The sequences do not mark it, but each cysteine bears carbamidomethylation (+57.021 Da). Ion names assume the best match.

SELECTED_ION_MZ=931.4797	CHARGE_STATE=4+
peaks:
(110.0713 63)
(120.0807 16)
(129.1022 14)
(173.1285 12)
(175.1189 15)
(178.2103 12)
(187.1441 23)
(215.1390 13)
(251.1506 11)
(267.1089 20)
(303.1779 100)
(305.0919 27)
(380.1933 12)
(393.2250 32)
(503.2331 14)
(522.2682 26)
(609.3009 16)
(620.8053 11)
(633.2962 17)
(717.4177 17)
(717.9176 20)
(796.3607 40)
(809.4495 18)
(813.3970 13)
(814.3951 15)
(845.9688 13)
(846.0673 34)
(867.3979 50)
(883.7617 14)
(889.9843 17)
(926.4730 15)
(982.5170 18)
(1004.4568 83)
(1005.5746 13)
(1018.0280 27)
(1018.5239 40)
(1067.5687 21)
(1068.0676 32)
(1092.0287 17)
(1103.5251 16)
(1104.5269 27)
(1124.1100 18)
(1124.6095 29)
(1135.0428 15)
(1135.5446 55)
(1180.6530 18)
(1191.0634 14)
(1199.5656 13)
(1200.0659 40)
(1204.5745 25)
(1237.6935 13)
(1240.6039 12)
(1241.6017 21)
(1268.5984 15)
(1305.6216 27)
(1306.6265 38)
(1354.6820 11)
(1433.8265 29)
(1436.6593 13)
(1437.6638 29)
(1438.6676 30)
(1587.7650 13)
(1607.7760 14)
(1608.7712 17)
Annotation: nothing assigned
Best candidate: no reliable match
Precursor neutral mass: 3721.890 Da

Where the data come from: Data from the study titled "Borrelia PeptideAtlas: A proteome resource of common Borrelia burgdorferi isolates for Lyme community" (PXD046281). The sample was obtained from Borreliella burgdorferi. Recorded for this sample: run type: fraction series; strain: B31-5A4; extract: total proteome, high pH reversed-phase fractionation; fraction: fraction 6.